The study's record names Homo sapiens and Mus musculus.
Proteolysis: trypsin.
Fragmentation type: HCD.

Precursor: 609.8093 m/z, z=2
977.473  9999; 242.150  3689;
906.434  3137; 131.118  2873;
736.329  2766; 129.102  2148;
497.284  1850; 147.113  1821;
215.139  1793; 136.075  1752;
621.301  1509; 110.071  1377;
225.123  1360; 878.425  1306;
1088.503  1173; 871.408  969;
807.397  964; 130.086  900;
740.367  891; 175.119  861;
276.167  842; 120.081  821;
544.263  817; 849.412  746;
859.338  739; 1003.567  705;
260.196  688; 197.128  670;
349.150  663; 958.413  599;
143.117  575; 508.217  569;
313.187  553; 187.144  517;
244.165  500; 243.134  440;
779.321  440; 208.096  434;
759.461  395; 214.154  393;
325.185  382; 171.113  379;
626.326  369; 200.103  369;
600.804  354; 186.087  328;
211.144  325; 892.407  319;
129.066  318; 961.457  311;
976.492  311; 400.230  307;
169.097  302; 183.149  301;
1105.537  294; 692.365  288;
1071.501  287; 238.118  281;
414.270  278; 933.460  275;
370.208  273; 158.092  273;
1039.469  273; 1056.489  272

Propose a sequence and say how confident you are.
LQAGIDLCETR 99%

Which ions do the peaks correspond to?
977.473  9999 [y9]; 242.150  3689 [b2];
906.434  3137 [y8]; 131.118  2873 [unknown];
736.329  2766 [y6]; 129.102  2148 [unknown];
497.284  1850 [unknown]; 147.113  1821 [unknown];
215.139  1793 [unknown]; 136.075  1752 [unknown];
621.301  1509 [y5]; 110.071  1377 [unknown];
225.123  1360 [b2-NH3]; 878.425  1306 [unknown];
1088.503  1173 [y10-NH3]; 871.408  969 [unknown];
807.397  964 [unknown]; 130.086  900 [unknown];
740.367  891 [unknown]; 175.119  861 [y1];
276.167  842 [y2]; 120.081  821 [unknown];
544.263  817 [y10-H2O^2]; 849.412  746 [y7];
859.338  739 [unknown]; 1003.567  705 [unknown];
260.196  688 [unknown]; 197.128  670 [unknown];
349.150  663 [unknown]; 958.413  599 [unknown];
143.117  575 [int(GI-CO)]; 508.217  569 [y4];
313.187  553 [b3]; 187.144  517 [unknown];
244.165  500 [unknown]; 243.134  440 [unknown];
779.321  440 [unknown]; 208.096  434 [unknown];
759.461  395 [unknown]; 214.154  393 [a2];
325.185  382 [unknown]; 171.113  379 [int(GI)];
626.326  369 [unknown]; 200.103  369 [int(QA)];
600.804  354 [p-H2O^2]; 186.087  328 [unknown];
211.144  325 [unknown]; 892.407  319 [unknown];
129.066  318 [int(AG)]; 961.457  311 [unknown];
976.492  311 [unknown]; 400.230  307 [unknown];
169.097  302 [unknown]; 183.149  301 [unknown];
1105.537  294 [y10]; 692.365  288 [unknown];
1071.501  287 [unknown]; 238.118  281 [unknown];
414.270  278 [unknown]; 933.460  275 [unknown];
370.208  273 [b4]; 158.092  273 [y1-NH3];
1039.469  273 [unknown]; 1056.489  272 [unknown]

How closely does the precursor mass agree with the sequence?
Against the calculated m/z of 609.8110, the error is -2.8 ppm.